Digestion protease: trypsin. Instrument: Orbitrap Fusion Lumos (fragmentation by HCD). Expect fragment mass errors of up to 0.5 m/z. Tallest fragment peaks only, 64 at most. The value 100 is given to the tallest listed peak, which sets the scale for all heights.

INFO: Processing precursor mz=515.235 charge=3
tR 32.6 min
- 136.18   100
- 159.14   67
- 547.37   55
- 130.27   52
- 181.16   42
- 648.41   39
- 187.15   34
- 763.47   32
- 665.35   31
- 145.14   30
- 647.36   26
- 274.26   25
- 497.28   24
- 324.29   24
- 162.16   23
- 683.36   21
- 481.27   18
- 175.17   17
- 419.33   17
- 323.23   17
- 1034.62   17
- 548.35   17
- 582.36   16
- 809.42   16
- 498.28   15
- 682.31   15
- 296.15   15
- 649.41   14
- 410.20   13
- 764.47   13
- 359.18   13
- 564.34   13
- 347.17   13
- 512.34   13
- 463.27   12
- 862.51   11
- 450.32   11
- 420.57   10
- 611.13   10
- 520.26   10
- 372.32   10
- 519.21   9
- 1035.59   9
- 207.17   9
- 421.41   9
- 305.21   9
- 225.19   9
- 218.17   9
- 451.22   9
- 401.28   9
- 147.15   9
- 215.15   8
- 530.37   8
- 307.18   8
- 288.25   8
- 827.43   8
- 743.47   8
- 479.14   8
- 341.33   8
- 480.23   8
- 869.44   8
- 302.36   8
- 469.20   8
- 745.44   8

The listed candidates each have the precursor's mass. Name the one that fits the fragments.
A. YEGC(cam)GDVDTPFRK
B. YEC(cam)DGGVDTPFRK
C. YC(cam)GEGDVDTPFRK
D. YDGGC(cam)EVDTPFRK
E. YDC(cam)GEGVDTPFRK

It's C: YC(cam)GEGDVDTPFRK.

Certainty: 0.99
Explained peaks:
136.18: immonium Y
147.15: y1
274.26: y4++
296.15: a2
324.29: b2
450.32: y3
530.37: y4-NH3
547.37: y4
548.35: y4 isotope
582.36: y10++
611.13: y11++
648.41: y5
649.41: y5 isotope
682.31: b6
745.44: y6-H2O
763.47: y6
764.47: y6 isotope
862.51: y7
1034.62: y9
1035.59: y9 isotope